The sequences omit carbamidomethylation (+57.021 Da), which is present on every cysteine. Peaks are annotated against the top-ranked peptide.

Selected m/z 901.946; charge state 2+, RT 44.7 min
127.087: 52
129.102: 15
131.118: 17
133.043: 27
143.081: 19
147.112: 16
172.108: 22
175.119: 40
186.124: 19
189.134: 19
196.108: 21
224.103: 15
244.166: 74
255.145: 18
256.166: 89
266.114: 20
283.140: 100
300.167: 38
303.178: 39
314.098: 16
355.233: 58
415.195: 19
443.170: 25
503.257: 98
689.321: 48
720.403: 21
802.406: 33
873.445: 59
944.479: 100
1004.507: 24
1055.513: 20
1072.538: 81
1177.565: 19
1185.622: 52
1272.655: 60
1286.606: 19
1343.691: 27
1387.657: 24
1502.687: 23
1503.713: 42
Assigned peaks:
944.479	y9
283.140	b2-NH3
503.257	y4
256.166	int(AAI)
1072.538	y10
1272.655	y12
873.445	y8
689.321	y6
1503.713	y14
175.119	y1
303.178	y2
300.167	b2
802.406	y7
1343.691	y13
133.043	C(cam) immonium
443.170	b3-NH3
172.108	b1
1055.513	y10-NH3
143.081	int(AA)
415.195	y3-NH3
Ranked matches:
* (carb)-KQCASLQAAIADAEQR 0.99
Modifications: carbamylation on the N-terminus
Formula: C72H123N25O27S
Monoisotopic mass: 1801.8741 Da
Share of listed intensity explained: 65%
Bond coverage: 12 of 15
Species: Homo sapiens
Observed mass: 1801.877 Da

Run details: The biological material was derived from Homo sapiens. Sample conditions: clinical group: histologically normal; time: adult; material: esophagus; extract: basic reversed-phase peptide fractionation; method: basic reversed-phase fractionation, LTQ Orbitrap Velos; fraction: 17. The peptides come from proteins digested with trypsin. For these spectra the fragmentation method was HCD.